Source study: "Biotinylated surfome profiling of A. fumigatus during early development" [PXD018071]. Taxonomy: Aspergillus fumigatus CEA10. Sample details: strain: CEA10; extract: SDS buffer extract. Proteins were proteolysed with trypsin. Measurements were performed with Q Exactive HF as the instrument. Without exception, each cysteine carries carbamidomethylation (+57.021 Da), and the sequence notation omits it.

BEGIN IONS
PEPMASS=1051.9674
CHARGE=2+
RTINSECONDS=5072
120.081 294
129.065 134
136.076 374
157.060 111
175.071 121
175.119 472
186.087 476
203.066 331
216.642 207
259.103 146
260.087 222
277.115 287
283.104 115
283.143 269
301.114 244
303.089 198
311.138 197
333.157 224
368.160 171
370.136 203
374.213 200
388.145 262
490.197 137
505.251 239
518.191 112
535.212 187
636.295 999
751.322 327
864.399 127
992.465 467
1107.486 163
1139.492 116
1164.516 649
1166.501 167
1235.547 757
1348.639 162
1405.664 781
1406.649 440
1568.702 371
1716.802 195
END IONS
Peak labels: y_1 at 175.119 | y_3 at 374.213 | y_4 at 505.251 | y_5 at 636.295 | y_6 at 751.322 | y_7 at 864.399 | y_8 at 992.465 | y_9 at 1107.486 | y_10 at 1164.516 | y_11 at 1235.547 | y_12 at 1348.639 | y_13 at 1405.664 | y_14 at 1568.702 | b_2 at 203.066 | b_3 at 260.087 | b_4 at 388.145 | b_5 at 535.212 | b_4-H2O at 370.136 | b_5-NH3 at 518.191 | a_2 at 175.071 | AG internal at 129.065 | GQ internal at 186.087 | FY-CO internal at 283.143 | DGQ internal at 301.114 | FY internal at 311.138 | GQF internal at 333.157 | FYG internal at 368.160 | imm F at 120.081 | imm Y at 136.076
Peptide matches:
- SDGQFYGLAGDQIDMMAQR | 99%
PTMs: none
Formula: C88H135N25O31S2
Mass error: +0.2 ppm
Matched intensity: 82%
Bonds covered: 16 of 18
Protein's organism: Aspergillus fumigatus
Measured neutral mass: 2101.920 Da